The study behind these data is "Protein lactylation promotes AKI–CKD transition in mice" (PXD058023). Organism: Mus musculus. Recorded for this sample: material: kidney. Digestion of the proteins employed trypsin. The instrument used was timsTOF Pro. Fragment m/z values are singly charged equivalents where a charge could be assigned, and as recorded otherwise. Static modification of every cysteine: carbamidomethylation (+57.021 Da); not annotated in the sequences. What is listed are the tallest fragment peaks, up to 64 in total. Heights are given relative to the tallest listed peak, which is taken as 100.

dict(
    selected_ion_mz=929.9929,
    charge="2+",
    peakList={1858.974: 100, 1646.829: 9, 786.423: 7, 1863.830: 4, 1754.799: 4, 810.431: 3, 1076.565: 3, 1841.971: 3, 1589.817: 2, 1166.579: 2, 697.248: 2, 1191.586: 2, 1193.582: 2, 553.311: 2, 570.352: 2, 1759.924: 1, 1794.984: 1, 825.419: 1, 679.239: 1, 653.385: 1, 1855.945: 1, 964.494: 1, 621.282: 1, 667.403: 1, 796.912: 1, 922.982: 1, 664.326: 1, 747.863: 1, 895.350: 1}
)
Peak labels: y_7 = 964.49, y_9 +QT = 1193.58, y_12 +PWI = 1589.82, y_13 +G = 1646.83, y_14 +I = 1759.92, b_5 = 553.31
Candidate: VIGPWIQTK(+86.04)M(+15.99)EEIGR [0.40]
Neutral mass: 1857.971 Da